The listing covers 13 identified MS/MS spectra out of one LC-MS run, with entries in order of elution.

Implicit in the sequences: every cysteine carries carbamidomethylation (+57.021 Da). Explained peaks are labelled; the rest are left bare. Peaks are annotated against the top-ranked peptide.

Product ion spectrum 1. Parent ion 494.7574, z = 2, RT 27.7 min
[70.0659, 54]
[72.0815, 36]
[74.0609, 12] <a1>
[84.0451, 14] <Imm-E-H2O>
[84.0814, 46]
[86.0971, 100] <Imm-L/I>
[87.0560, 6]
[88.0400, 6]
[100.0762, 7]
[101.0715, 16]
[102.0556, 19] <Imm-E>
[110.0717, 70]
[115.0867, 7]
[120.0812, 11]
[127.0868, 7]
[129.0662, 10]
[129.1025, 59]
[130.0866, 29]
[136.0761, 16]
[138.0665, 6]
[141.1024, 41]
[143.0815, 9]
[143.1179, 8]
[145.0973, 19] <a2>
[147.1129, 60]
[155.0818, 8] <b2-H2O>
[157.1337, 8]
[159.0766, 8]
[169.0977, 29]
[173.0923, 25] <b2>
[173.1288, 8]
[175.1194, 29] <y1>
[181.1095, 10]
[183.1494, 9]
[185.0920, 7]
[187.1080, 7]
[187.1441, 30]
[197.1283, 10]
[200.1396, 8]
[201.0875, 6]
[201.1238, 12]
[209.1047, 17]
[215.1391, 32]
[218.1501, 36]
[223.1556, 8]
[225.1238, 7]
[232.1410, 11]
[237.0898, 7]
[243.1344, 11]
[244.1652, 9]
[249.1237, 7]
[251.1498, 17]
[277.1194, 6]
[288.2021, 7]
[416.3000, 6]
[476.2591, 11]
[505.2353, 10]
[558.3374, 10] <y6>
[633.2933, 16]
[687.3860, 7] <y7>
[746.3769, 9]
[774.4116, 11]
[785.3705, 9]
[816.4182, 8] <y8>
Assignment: TAEEAGIAAR - 90%
Mods: none; Elemental formula: C40H69N13O16; Monoisotopic mass: 987.4985 Da; Precursor mass error: +1.7 ppm; Matched intensity: 22%; Source protein: SET domain-containing protein 14 (set-14, Q09415); Protein positions: 287-296; Taxon: Caenorhabditis elegans

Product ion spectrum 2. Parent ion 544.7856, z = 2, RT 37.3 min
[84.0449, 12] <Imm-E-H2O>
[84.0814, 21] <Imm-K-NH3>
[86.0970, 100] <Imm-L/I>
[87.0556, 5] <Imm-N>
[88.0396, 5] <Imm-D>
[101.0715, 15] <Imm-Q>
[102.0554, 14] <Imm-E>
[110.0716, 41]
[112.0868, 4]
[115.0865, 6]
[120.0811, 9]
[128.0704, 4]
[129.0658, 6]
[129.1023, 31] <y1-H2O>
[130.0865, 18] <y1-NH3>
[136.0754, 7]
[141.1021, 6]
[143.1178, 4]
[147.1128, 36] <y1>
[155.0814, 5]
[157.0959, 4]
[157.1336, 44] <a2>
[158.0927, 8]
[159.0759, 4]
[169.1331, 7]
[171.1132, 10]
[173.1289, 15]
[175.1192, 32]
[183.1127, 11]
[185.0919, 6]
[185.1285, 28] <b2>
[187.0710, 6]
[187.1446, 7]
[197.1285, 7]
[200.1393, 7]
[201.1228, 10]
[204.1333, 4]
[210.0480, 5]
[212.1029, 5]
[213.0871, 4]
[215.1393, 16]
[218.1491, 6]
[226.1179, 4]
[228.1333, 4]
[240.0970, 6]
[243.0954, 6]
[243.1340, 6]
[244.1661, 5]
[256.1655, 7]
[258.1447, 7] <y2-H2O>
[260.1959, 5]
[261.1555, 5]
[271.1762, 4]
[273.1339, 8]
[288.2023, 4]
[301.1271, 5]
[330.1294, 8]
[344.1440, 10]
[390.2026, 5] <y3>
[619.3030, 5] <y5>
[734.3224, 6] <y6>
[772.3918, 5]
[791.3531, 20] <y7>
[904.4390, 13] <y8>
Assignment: ALLGDQTNEK - 99%
Mods: none; Elemental formula: C45H77N13O18; Monoisotopic mass: 1087.5510 Da; Precursor mass error: +5.2 ppm; Matched intensity: 52%; Source protein: Choline/carnitine acyltransferase domain-containing protein (CELE_T20B3.1, Q9XUN8); Protein positions: 452-461; Taxon: Caenorhabditis elegans

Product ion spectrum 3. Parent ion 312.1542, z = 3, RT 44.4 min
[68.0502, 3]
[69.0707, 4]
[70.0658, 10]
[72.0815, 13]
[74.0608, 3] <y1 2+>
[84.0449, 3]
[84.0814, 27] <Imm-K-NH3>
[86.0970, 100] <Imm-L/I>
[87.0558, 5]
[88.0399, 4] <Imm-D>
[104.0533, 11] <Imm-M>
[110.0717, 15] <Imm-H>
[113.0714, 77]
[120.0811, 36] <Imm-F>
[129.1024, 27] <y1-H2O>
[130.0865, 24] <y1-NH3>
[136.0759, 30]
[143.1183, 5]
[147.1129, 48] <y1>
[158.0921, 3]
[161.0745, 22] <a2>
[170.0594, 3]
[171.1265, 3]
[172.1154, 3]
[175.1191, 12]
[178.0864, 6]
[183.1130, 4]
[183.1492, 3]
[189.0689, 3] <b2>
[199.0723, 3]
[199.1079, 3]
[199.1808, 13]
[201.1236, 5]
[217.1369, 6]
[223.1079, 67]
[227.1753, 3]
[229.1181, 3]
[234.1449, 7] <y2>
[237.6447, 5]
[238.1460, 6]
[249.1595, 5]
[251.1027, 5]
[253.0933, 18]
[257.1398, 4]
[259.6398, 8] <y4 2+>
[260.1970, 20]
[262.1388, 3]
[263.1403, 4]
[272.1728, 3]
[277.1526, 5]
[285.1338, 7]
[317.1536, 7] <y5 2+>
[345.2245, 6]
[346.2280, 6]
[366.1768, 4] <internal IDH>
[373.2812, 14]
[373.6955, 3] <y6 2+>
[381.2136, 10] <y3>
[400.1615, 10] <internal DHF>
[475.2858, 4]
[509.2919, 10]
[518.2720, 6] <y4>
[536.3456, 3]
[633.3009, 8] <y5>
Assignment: GMIDHFSK - 99%
Mods: none; Elemental formula: C41H63N11O12S; Monoisotopic mass: 933.4378 Da; Precursor mass error: +3.1 ppm; Matched intensity: 48%; Source protein: Peroxisomal catalase 1 (ctl-2, Q27487); Protein positions: 472-479; Taxon: Caenorhabditis elegans

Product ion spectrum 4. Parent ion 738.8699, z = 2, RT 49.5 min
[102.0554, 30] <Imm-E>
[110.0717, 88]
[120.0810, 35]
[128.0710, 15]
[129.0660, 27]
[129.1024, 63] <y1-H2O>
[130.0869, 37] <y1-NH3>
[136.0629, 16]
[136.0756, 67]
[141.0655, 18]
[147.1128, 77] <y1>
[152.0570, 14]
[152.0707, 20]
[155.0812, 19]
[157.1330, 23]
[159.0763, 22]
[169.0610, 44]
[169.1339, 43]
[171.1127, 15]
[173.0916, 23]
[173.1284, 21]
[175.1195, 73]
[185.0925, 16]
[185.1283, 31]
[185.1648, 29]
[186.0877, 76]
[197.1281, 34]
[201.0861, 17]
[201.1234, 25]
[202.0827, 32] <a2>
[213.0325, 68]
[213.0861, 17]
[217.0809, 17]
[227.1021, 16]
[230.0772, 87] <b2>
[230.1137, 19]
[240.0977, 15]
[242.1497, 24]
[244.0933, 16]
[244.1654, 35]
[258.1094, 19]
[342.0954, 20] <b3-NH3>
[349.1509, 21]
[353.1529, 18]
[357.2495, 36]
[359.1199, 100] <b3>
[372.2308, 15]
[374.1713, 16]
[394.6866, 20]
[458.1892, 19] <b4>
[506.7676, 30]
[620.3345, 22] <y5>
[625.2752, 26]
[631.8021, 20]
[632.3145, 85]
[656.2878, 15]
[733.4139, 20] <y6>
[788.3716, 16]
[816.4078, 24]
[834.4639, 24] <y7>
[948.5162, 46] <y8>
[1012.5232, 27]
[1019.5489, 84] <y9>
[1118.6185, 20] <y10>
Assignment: DNEVANTLSETRK - 99%
Mods: none; Elemental formula: C59H101N19O25; Monoisotopic mass: 1475.7216 Da; Precursor mass error: +2.5 ppm; Matched intensity: 32%; Source protein: Chondroitin sulfate proteoglycan 4 (cpg-24, Q8WSN8); Protein positions: 169-181; Taxon: Caenorhabditis elegans

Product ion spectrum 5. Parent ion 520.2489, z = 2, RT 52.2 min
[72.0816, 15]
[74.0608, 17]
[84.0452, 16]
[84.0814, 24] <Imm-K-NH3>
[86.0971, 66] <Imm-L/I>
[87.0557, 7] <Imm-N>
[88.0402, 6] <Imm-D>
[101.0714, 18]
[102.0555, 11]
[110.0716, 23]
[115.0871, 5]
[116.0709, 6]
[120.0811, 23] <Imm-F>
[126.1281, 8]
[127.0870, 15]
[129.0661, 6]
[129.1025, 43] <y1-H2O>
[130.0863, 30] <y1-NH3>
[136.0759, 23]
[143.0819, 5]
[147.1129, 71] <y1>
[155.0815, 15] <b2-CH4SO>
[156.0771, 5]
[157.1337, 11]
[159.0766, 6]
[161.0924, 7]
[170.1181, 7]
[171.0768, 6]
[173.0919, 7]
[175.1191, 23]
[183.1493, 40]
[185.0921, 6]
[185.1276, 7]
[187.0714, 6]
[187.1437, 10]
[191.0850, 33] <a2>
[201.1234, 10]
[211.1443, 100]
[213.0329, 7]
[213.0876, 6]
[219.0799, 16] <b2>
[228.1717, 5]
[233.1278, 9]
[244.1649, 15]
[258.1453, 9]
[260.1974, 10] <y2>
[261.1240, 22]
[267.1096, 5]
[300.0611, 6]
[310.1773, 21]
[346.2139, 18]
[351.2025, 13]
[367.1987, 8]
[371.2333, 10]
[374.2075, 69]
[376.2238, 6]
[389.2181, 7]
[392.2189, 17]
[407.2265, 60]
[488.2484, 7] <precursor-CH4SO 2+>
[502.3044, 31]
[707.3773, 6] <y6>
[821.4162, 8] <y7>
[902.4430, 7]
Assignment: M(+15.99)ANANDFIK - 99%
Mods: oxidation on M1; Elemental formula: C44H70N12O15S; Monoisotopic mass: 1038.4804 Da; Precursor mass error: +2.7 ppm; Matched intensity: 32%; Source protein: ABC-type xenobiotic transporter (pgp-2, A0A0K3AQN5); Protein positions: 513-521; Taxon: Caenorhabditis elegans

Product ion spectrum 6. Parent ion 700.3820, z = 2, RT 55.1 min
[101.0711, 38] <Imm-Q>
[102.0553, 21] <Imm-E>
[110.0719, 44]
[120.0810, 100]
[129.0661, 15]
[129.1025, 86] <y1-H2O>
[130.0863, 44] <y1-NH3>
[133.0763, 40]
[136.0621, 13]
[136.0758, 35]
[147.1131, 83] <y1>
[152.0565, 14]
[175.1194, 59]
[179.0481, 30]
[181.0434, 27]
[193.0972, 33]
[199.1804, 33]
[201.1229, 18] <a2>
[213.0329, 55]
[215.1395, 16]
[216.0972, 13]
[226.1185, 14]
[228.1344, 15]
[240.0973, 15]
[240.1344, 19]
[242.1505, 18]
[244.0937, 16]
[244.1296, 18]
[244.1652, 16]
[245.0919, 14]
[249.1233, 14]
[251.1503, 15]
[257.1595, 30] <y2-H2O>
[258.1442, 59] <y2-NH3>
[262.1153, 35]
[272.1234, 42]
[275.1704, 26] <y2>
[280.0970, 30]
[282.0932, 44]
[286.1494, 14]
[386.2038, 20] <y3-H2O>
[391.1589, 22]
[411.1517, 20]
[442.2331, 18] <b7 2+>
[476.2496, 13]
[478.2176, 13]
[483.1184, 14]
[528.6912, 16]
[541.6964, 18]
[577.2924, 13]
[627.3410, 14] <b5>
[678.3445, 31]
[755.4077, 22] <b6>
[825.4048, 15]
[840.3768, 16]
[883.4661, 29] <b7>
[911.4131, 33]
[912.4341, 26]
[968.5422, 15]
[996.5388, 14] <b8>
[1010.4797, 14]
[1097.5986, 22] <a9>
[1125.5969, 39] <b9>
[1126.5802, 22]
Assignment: LDREIQQLEQK - 99%
Mods: none; Elemental formula: C59H102N18O21; Monoisotopic mass: 1398.7467 Da; Precursor mass error: +2.0 ppm; Matched intensity: 33%; Source protein: Charged multivesicular body protein 7 (chmp-7, Q22718); Protein positions: 228-238; Taxon: Caenorhabditis elegans

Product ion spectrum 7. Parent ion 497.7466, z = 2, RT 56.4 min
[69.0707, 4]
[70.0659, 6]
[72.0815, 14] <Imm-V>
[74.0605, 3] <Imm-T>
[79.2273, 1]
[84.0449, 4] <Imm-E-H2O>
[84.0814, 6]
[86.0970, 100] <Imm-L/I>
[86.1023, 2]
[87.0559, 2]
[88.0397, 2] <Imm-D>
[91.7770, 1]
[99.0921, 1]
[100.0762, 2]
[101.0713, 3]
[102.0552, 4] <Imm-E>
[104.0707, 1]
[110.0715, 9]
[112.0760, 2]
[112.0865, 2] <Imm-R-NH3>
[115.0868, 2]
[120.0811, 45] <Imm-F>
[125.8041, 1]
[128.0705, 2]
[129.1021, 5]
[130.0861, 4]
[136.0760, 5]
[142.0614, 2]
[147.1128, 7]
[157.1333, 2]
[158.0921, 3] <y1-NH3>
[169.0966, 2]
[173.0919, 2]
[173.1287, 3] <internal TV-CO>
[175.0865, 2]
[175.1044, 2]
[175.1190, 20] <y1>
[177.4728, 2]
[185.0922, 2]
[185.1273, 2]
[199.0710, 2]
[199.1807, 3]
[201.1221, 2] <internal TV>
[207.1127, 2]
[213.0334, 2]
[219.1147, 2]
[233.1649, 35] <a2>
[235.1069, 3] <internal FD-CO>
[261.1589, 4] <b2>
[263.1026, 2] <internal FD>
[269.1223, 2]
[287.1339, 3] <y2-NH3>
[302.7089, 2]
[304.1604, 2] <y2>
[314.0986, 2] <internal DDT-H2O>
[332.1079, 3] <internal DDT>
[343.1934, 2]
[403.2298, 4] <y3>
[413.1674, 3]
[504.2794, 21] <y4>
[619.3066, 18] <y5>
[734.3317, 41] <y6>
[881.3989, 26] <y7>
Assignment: IFDDTVER - 99%
Mods: none; Elemental formula: C43H67N11O16; Monoisotopic mass: 993.4767 Da; Precursor mass error: +1.9 ppm; Matched intensity: 78%; Source protein: MICOS complex subunit MIC19 (chch-3, Q21551); Protein positions: 105-112; Taxon: Caenorhabditis elegans

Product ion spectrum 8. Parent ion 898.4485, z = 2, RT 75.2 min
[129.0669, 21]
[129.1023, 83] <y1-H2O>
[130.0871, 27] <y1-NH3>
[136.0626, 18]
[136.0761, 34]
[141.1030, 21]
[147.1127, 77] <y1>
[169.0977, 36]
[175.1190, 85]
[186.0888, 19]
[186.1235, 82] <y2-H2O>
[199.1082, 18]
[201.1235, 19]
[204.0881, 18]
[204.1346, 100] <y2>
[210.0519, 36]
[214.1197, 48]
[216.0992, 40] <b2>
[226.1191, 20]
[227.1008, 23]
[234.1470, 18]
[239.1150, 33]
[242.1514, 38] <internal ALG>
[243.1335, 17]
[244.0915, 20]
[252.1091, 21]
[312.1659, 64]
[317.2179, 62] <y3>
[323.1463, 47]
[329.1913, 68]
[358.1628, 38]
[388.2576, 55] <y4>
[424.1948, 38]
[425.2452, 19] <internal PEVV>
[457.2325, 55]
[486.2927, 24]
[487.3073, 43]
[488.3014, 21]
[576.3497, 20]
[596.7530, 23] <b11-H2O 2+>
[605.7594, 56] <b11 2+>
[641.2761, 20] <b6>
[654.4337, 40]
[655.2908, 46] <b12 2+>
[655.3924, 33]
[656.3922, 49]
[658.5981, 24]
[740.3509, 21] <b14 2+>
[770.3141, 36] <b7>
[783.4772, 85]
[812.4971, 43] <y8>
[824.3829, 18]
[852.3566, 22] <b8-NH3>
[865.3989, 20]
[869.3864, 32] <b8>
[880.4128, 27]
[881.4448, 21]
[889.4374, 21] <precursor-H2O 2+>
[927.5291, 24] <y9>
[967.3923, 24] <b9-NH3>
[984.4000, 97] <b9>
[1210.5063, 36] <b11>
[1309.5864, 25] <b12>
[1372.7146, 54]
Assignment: NTSSHNEVDPEVVALGK - 99%
Mods: none; Elemental formula: C75H122N22O29; Monoisotopic mass: 1794.8748 Da; Precursor mass error: +4.3 ppm; Matched intensity: 46%; Source protein: Exocyst complex component 4 (sec-8, Q9XWS2); Protein positions: 734-750; Taxon: Caenorhabditis elegans

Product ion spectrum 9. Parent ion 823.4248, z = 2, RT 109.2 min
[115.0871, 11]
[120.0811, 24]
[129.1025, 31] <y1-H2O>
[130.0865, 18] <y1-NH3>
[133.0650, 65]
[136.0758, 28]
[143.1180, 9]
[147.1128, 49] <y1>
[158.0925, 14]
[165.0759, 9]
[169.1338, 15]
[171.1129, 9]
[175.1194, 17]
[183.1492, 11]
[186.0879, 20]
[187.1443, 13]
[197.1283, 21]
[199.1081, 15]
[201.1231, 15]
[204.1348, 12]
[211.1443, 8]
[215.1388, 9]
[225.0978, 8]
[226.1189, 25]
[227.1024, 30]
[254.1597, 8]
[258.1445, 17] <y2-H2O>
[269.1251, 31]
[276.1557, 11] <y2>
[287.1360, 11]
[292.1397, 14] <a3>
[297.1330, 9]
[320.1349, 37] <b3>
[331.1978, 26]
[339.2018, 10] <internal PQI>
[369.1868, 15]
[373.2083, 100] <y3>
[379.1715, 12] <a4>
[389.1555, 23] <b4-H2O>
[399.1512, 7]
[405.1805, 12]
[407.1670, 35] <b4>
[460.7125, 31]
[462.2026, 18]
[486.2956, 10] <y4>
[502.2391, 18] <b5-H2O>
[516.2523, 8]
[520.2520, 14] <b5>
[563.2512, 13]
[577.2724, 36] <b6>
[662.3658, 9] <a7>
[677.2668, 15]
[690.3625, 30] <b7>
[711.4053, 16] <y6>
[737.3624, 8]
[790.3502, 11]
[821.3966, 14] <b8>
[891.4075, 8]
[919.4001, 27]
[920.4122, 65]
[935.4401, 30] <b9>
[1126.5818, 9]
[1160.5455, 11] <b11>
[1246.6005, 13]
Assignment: (-17.03)-QAHSLGLMNPQIPEK - 99%
Mods: cyclisation to pyroglutamate on the N-terminus; Elemental formula: C72H116N20O22S; Monoisotopic mass: 1644.8294 Da; Precursor mass error: +3.4 ppm; Matched intensity: 43%; Source protein: Probable medium-chain specific acyl-CoA dehydrogenase 10, mitochondrial (acdh-10, Q22347); Protein positions: 70-84; Taxon: Caenorhabditis elegans

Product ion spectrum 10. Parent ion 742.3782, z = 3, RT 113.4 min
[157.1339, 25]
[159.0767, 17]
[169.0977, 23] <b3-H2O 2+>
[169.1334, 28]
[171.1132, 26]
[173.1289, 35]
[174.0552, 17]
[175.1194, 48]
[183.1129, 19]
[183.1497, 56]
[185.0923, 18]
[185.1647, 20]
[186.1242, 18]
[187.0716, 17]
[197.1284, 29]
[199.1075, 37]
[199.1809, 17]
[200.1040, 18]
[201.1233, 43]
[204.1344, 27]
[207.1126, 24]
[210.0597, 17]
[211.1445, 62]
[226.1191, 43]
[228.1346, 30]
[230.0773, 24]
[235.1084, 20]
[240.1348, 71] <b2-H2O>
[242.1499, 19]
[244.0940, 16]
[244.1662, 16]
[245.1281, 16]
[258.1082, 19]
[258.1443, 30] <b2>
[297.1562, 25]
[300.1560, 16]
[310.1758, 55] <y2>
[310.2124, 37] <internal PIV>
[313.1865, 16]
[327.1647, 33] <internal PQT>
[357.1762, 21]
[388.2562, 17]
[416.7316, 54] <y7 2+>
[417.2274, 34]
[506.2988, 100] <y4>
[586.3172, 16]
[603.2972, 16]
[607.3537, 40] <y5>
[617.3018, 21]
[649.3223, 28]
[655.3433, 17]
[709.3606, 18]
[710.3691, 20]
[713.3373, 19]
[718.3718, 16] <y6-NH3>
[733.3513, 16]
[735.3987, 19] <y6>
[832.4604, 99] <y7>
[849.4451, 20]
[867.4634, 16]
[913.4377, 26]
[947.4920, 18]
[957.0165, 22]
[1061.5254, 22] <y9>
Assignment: EKPIVFSESFDNPQTPVYK - 90%
Mods: none; Elemental formula: C103H153N23O32; Monoisotopic mass: 2224.1052 Da; Precursor mass error: +3.4 ppm; Matched intensity: 33%; Source protein: Transmembrane cell adhesion receptor mua-3 (mua-3, P34576); Protein positions: 3064-3082; Taxon: Caenorhabditis elegans

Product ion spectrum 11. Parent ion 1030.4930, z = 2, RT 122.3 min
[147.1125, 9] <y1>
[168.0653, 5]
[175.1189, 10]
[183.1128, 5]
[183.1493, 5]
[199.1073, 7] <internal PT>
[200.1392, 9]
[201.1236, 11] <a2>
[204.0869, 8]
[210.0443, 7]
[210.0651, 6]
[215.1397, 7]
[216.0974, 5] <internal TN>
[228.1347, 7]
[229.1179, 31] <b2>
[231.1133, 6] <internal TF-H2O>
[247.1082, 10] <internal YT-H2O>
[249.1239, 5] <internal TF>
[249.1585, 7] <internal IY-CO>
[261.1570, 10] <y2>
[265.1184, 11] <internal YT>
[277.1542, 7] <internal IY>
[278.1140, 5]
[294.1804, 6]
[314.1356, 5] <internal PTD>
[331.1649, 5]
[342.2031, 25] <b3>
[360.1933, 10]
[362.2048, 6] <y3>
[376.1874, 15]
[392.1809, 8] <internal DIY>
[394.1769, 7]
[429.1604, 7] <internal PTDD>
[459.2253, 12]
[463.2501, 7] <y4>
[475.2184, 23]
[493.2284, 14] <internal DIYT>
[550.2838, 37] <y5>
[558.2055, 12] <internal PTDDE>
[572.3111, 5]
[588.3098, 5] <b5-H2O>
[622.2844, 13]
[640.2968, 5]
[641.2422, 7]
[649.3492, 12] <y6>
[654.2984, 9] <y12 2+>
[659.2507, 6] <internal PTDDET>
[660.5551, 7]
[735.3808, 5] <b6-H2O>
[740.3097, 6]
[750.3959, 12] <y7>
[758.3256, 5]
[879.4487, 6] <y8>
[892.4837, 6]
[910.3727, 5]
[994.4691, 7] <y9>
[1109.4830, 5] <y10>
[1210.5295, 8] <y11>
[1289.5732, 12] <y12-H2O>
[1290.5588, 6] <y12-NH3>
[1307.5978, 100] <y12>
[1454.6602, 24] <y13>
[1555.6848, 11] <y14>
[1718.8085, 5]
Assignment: IDIYTFPTDDETVSTTNK - 99%
Mods: none; Elemental formula: C90H138N20O35; Monoisotopic mass: 2058.9633 Da; Precursor mass error: +3.9 ppm; Matched intensity: 68%; Source protein: Septin-type G domain-containing protein (unc-61, Q8I4C9); Protein positions: 336-353; Taxon: Caenorhabditis elegans

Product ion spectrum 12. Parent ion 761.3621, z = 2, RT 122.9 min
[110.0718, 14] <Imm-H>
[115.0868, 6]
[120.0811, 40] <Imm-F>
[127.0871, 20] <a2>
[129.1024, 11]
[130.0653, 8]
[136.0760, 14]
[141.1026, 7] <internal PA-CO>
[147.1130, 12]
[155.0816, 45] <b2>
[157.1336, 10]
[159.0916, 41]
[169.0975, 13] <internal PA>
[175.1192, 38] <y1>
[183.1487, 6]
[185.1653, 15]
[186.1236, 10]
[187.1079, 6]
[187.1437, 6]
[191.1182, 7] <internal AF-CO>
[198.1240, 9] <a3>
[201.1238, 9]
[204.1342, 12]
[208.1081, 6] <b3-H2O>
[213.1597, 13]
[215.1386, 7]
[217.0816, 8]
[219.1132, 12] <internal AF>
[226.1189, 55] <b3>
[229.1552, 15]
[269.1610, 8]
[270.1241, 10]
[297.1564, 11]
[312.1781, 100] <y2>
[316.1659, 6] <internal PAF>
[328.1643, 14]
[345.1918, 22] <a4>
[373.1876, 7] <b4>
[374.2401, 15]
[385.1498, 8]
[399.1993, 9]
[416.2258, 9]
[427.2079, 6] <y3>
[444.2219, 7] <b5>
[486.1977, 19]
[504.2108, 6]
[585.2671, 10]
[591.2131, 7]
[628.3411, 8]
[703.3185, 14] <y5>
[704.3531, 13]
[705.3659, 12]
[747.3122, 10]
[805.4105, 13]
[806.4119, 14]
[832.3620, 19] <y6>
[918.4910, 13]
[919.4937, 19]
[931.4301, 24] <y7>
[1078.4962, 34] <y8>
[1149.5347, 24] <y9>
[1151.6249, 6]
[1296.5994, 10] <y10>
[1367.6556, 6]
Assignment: GPAFAFVEFEDHR - 99%
Mods: none; Elemental formula: C71H96N18O20; Monoisotopic mass: 1520.7048 Da; Precursor mass error: +3.2 ppm; Matched intensity: 55%; Source protein: Probable splicing factor, arginine/serine-rich 3 (rsp-3, Q9NEW6); Protein positions: 45-57; Taxon: Caenorhabditis elegans
Looks chimeric with: DTWTVITGGTDGIGK/2 at m/z 760.89, with 147.1130 (y1); 204.1342 (y2); 217.0816 (b2); 374.2401 (y4); 504.2108 (b4); 704.3531 (y8); 805.4105 (y9); 918.4910 (y10)

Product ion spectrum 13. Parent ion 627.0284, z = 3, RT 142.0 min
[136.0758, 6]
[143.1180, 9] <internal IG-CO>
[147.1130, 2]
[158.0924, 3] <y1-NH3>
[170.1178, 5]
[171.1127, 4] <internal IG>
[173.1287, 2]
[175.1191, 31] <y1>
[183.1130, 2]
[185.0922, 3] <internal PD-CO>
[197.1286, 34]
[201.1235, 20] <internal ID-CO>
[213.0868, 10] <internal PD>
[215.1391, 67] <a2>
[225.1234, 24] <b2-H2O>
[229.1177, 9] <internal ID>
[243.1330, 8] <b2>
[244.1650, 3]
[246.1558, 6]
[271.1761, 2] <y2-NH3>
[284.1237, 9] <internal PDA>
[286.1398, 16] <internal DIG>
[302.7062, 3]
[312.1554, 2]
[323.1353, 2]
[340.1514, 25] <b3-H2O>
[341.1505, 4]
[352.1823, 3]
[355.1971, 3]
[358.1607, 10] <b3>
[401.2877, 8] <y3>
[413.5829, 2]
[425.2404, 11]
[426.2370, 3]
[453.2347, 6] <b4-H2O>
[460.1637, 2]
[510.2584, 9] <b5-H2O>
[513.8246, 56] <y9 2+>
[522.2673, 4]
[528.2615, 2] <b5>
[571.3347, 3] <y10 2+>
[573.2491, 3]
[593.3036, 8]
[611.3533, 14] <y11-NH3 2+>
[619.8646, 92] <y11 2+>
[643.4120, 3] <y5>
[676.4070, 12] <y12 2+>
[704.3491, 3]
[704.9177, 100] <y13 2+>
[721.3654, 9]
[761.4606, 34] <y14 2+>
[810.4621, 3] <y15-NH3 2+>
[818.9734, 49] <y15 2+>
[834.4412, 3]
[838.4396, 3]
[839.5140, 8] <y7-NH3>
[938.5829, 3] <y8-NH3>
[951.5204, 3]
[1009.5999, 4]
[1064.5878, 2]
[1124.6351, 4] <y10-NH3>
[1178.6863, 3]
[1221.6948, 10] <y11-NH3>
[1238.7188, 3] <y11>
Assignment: EIDIGIPDAVGRLEILR - 99%
Mods: none; Elemental formula: C83H143N23O26; Monoisotopic mass: 1878.0575 Da; Precursor mass error: +3.1 ppm; Matched intensity: 83%

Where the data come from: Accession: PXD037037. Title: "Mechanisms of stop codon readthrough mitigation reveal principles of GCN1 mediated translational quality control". The study covers Caenorhabditis elegans and Homo sapiens. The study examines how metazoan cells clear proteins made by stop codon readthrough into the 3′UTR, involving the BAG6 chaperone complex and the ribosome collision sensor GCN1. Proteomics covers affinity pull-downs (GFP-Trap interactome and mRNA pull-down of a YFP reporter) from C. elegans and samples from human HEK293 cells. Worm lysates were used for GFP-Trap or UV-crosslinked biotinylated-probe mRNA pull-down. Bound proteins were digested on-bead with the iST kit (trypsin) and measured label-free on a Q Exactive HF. Enzyme used for proteolysis: trypsin. Instrument and fragmentation method: Q Exactive HF, HCD.